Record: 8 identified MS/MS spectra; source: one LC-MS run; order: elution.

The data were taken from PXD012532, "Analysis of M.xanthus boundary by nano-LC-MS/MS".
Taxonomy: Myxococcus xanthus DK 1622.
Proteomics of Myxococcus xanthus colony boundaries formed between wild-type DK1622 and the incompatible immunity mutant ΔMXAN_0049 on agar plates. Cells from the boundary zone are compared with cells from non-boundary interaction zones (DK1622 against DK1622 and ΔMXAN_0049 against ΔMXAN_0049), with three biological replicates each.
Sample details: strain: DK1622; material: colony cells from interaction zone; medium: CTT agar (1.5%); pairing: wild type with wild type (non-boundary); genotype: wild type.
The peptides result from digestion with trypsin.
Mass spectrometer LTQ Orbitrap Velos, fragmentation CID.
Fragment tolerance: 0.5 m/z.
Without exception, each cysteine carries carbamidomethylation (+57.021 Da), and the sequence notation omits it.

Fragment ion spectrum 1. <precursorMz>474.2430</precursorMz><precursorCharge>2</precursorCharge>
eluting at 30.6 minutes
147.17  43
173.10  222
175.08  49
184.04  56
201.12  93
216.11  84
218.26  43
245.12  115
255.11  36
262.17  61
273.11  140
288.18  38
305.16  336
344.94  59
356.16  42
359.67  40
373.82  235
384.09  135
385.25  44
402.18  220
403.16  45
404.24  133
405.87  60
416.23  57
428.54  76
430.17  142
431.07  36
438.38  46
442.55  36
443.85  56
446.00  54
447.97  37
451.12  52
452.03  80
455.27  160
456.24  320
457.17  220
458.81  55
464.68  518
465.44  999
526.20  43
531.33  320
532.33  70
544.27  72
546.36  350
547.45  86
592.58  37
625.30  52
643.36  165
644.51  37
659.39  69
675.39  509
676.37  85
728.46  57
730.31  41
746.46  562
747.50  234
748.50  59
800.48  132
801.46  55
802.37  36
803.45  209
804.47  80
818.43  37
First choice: GSGAEAAVSAK (prob. 99%)
Ion assignments: prec-H2O++ at 465.44 | y8 at 746.46 | y7 at 675.39 | y6 at 546.36 | y3 at 305.16 | y8++ at 373.82 | y8 M+1 at 747.50 | b5 at 402.18 | y9 at 803.45 | b8 at 643.36 | b6-H2O at 455.27 | b4 at 273.11 | b5-H2O at 384.09 | y4 at 404.24 | a4 at 245.12 | y2-NH3 at 201.12 | y6 M+1 at 547.45 | y7 M+1 at 676.37 | y9 M+1 at 804.47 | b7 at 544.27 | y8-H2O at 728.46 | b3-H2O at 184.04 | b8-H2O at 625.30 | b5 M+1 at 403.16 | b5-H2O M+1 at 385.25 | y1 at 147.17 | b7-H2O at 526.20 | y2 at 218.26 | b9 at 730.31 | y3-NH3 at 288.18 | b8 M+1 at 644.51 | b4-H2O at 255.11

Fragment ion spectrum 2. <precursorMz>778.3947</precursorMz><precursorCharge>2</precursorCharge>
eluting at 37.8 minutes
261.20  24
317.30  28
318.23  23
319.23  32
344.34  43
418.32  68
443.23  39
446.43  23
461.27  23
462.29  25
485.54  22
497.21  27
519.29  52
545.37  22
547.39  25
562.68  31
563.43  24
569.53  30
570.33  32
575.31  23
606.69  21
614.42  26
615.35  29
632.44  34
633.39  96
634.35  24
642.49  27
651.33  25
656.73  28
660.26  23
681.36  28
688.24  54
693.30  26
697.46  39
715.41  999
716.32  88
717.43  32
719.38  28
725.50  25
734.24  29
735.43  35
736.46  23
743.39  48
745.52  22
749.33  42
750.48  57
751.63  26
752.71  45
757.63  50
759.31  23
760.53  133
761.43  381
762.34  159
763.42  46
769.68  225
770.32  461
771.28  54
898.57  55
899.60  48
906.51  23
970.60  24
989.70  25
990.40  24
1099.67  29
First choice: QSELEAHQAGVASTK (prob. 95%)
Ion assignments: prec-NH3++ at 770.32 | y8 at 761.43 | prec-H2O++ at 769.68 | y8 M+1 at 762.34 | y7 at 633.39 | y9 at 898.57 | y8-H2O at 743.39 | b5-NH3 at 570.33 | y7-H2O at 615.35 | y7 M+1 at 634.35 | b8-NH3 at 906.51 | y6-NH3 at 545.37

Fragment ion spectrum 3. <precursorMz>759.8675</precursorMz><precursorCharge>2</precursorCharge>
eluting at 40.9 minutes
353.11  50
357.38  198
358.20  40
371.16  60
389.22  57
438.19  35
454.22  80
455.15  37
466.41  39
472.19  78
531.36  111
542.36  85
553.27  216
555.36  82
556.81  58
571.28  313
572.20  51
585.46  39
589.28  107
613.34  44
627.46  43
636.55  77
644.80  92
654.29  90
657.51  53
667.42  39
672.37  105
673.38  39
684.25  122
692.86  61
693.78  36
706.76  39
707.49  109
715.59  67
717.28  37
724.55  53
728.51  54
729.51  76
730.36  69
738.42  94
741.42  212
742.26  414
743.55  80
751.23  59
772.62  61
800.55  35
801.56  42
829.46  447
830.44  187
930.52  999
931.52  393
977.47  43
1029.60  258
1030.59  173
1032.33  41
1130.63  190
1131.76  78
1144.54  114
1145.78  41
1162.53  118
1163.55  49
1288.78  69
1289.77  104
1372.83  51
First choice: TEGTTVTGDDGQPIK (prob. 99%)
Ion assignments: y9 at 930.52 | y8 at 829.46 | y9 M+1 at 931.52 | b6-H2O at 571.28 | y10 at 1029.60 | y3 at 357.38 | y11 at 1130.63 | y8 M+1 at 830.44 | y10 M+1 at 1030.59 | b12 at 1162.53 | b12-H2O at 1144.54 | b6 at 589.28 | b7-H2O at 672.37 | y13++ at 644.80 | y5 at 542.36 | b5-H2O at 472.19 | y11 M+1 at 1131.76 | b8-H2O at 729.51 | y13 at 1288.78 | b4-H2O at 371.16 | b4 at 389.22 | y6 at 657.51 | b6-H2O M+1 at 572.20 | b12 M+1 at 1163.55 | b10 at 977.47 | y3 M+1 at 358.20 | b7-H2O M+1 at 673.38

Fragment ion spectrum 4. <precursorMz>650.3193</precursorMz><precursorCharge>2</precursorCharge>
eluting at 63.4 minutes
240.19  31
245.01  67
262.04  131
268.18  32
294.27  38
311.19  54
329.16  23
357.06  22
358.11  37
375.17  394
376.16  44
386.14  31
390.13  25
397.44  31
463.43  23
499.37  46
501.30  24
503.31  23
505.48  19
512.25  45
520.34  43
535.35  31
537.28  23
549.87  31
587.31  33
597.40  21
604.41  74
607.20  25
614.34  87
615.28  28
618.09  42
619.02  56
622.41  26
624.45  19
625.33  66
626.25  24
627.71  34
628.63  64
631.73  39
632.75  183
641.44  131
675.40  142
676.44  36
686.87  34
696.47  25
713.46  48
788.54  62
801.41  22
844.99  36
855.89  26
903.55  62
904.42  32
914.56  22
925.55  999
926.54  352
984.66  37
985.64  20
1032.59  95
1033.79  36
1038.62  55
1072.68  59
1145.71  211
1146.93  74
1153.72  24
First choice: M[+15.9949]NLPDVDLGGPR (prob. 99%)
Ion assignments: y9 at 925.55 | b3 at 375.17 | y9 M+1 at 926.54 | b2 at 262.04 | prec-H2O++ at 641.44 | y6 at 614.34 | y10 at 1038.62 | y3-H2O at 311.19 | y7 at 713.46 | y5 at 499.37 | b3 M+1 at 376.16 | b3-NH3 at 358.11 | b5 at 587.31 | y6 M+1 at 615.28 | y7-NH3 at 696.47 | y3 at 329.16 | b7 at 801.41 | b8 at 914.56 | y6-NH3 at 597.40

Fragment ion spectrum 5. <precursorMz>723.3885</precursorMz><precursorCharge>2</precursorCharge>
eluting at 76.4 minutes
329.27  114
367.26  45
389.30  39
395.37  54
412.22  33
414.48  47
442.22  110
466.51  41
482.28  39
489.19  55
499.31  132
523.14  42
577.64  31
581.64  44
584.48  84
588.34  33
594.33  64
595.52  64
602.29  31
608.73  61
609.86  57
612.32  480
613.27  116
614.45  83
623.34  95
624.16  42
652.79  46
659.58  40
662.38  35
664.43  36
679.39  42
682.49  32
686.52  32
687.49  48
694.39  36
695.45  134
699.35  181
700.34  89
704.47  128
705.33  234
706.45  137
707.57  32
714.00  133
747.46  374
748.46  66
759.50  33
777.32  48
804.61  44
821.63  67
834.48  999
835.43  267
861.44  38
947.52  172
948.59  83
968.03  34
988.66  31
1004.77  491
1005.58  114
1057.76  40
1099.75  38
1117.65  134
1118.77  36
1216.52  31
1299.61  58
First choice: AEQLGISPNFLEK (prob. 99%)
Ion assignments: y7 at 834.48 | y9 at 1004.77 | b6 at 612.32 | y6 at 747.46 | y7 M+1 at 835.43 | b7 at 699.35 | y8 at 947.52 | y10 at 1117.65 | b5 at 499.31 | b6 M+1 at 613.27 | y9 M+1 at 1005.58 | b3 at 329.27 | b4 at 442.22 | y11++ at 623.34 | b7 M+1 at 700.34 | y8 M+1 at 948.59 | y6 M+1 at 748.46 | b6-H2O at 594.33 | b12 at 1299.61 | b5-NH3 at 482.28 | y3 at 389.30 | y10 M+1 at 1118.77

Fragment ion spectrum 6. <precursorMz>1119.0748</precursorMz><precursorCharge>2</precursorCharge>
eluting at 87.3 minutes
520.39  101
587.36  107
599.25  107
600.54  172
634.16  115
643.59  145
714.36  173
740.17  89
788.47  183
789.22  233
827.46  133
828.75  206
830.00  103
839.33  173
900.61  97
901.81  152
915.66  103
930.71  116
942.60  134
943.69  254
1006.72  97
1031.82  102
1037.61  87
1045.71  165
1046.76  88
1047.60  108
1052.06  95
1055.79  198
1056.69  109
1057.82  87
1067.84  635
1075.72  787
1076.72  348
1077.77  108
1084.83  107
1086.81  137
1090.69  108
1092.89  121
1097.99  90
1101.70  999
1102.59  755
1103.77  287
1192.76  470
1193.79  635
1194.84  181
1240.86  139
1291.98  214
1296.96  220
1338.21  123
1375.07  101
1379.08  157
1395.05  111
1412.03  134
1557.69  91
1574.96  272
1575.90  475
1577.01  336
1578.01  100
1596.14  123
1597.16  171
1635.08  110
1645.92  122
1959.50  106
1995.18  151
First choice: EFVGETPWVHLDIAGPASSPK (prob. 90%)
Ion assignments: y12 at 1192.76 | y15 at 1574.96 | y13 at 1291.98 | y11 at 1055.79 | y8 at 714.36 | b9 at 1045.71 | y7 at 643.59 | y10 at 942.60 | y9 at 827.46 | y11 M+1 at 1056.69 | b9 M+1 at 1046.76

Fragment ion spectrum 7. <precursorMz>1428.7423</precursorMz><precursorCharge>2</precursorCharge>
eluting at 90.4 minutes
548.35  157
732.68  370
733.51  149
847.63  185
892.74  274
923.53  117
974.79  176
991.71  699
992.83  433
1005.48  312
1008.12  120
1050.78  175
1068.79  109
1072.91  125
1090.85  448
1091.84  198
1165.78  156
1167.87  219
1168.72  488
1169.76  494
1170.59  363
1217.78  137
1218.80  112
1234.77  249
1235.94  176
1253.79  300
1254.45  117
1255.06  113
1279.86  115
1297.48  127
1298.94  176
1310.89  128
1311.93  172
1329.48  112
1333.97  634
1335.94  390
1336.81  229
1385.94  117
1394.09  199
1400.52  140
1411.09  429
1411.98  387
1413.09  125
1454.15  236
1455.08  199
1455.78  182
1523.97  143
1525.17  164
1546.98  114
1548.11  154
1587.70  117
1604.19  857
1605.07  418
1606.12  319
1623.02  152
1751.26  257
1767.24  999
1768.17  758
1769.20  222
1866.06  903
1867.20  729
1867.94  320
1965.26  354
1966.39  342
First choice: VSPEDVQHVVYGNVVQTSADAIYLPR (prob. 90%)
Ion assignments: y16 at 1767.24 | y17 at 1866.06 | y15 at 1604.19 | y16 M+1 at 1768.17 | y17 M+1 at 1867.20 | b9 at 991.71 | y12 at 1333.97 | b10 at 1090.85 | b9 M+1 at 992.83 | y15 M+1 at 1605.07 | y24++ at 1335.94 | y6 at 732.68 | y18 at 1965.26 | y18 M+1 at 1966.39 | b11 at 1253.79 | b8 at 892.74 | b16 at 1751.26 | y11 at 1234.77 | b10 M+1 at 1091.84 | y7 at 847.63 | b9-NH3 at 974.79 | y4 at 548.35 | b15 at 1623.02 | y6 M+1 at 733.51 | b14 at 1523.97 | y11-NH3 at 1217.78 | b12 at 1310.89 | b10-H2O at 1072.91 | y14 at 1546.98 | y11-NH3 M+1 at 1218.80

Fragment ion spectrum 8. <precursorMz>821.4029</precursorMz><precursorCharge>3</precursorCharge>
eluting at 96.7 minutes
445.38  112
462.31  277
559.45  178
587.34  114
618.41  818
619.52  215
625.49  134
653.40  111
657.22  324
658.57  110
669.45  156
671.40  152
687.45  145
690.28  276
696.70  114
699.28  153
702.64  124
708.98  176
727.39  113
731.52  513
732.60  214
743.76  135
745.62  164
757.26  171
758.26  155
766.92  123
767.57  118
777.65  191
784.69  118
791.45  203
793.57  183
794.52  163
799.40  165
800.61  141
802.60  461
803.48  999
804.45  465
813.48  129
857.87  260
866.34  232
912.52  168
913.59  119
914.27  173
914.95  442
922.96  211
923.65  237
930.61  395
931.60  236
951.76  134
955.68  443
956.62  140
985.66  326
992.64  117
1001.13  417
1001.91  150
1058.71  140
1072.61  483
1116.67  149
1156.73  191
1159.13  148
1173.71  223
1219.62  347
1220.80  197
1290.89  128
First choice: FWEMHDLLFANQQALGVDSLK (prob. 90%)
Ion assignments: y6 at 618.41 | y7 at 731.52 | b8 at 1072.61 | y8 at 802.60 | y9 at 930.61 | b9 at 1219.62 | y4 at 462.31 | y9 M+1 at 931.60 | y6 M+1 at 619.52 | y7 M+1 at 732.60 | b15++ at 922.96 | b9 M+1 at 1220.80 | y10 or b18++ at 1058.71 | b16++ at 951.76 | b12++ at 766.92